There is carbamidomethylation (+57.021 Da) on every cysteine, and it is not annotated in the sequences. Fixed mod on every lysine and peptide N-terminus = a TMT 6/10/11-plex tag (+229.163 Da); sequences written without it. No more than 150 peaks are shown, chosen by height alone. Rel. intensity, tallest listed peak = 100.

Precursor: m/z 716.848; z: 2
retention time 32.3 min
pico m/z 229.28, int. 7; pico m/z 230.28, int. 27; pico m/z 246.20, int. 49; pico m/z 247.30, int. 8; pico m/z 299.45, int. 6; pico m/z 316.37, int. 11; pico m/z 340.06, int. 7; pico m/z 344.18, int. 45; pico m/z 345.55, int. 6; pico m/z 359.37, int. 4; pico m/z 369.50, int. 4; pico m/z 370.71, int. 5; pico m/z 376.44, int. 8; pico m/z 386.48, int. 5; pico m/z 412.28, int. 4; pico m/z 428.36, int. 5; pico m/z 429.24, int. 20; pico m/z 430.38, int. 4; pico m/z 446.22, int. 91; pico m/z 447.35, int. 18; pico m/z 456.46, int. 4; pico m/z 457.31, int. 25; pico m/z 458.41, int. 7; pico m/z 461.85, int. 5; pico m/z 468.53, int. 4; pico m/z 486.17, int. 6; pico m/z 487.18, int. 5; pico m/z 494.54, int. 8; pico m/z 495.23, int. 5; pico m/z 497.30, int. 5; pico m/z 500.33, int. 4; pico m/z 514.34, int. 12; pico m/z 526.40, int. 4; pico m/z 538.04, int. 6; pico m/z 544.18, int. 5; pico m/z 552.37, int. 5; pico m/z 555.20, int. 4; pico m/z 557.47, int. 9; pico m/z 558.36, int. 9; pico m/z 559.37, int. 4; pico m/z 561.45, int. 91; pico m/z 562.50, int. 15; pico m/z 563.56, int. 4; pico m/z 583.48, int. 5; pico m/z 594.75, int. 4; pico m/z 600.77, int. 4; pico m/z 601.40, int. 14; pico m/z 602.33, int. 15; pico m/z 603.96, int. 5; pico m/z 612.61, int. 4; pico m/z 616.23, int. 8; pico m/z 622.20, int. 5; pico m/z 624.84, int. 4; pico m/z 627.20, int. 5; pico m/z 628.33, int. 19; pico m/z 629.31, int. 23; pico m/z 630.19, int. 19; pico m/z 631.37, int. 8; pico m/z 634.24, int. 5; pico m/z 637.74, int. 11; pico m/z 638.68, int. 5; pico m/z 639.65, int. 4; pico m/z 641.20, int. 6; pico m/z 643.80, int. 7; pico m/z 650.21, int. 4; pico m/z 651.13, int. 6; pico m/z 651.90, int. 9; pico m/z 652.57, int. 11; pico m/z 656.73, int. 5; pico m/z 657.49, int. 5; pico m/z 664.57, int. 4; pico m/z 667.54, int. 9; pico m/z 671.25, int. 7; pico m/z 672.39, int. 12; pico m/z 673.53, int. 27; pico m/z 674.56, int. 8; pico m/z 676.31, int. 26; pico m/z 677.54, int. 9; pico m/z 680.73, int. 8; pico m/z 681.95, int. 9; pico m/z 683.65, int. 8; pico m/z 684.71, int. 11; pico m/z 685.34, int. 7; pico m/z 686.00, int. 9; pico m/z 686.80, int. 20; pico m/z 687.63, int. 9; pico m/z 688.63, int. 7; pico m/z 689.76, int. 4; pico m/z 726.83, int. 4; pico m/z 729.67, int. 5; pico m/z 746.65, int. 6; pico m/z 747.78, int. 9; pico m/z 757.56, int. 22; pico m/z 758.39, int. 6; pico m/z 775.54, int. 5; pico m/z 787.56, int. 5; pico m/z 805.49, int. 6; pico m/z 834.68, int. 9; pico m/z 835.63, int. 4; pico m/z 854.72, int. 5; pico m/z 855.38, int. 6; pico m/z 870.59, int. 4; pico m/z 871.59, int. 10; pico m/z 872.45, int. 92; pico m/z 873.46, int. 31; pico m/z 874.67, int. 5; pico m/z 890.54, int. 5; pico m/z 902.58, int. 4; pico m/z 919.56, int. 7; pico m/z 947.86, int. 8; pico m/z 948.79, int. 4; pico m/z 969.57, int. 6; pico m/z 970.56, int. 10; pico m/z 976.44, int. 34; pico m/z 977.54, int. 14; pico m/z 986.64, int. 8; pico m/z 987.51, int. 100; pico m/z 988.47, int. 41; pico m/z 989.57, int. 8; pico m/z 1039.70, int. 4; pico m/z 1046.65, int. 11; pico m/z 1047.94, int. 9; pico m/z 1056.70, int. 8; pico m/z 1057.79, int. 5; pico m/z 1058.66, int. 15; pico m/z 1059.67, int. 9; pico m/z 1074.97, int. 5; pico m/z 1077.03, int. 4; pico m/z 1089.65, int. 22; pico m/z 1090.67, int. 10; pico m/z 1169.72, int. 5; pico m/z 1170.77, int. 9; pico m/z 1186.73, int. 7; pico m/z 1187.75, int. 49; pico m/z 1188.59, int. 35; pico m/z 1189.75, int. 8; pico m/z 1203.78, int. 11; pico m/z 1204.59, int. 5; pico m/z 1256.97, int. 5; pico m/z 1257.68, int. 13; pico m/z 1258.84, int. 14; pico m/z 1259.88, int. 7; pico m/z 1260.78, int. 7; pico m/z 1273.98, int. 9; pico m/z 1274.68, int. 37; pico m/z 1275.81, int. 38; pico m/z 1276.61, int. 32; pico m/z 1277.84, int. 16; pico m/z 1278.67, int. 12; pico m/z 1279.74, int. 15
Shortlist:
#1 NIGNEDDAEAR (high, 99%)
Mods: only the fixed ones; Formula: C54[13C]4H94N17[15N]O24; Calculated monoisotopic mass: 1431.6793 Da; Backbone bonds with an ion: 9 of 10; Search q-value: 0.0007; Protein match: Peptidase M41 domain-containing protein (PECAL_4P00770, A0A8J2SRN6); Neutral mass: 1431.681 Da
Explained peaks: 987.51 = b7; 872.45 = b6; 446.22 = y4; 561.45 = y5; 246.20 = y2; 1187.75 = b9; 344.18 = b1; 988.47 = b7 iso1; 1188.59 = b9 iso1; 976.44 = y9; 873.46 = b6 iso1; 676.31 = y6; 457.31 = b2; 1089.65 = y10; 757.56 = b5; 429.24 = a2 or y4-NH3; 628.33 = b4; 447.35 = y4 iso1; 562.50 = y5 iso1; 1058.66 = b8; 977.54 = y9 iso1; 514.34 = b3; 316.37 = a1; 970.56 = b7-NH3; 1090.67 = y10 iso1; 1059.67 = b8 iso1; 919.56 = y8; 458.41 = b2 iso1; 758.39 = b5 iso1; 805.49 = y7; 969.57 = b7-H2O; 855.38 = b6-NH3; 497.30 = b3-NH3

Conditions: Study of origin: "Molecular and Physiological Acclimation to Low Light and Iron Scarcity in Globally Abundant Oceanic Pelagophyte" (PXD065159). Sampled organism(s): Pelagomonas calceolata. Digestion of the proteins employed trypsin. MS2 spectra: CID, acquired on LTQ Orbitrap Velos. MS2 resolution: low (0.5 m/z tolerance).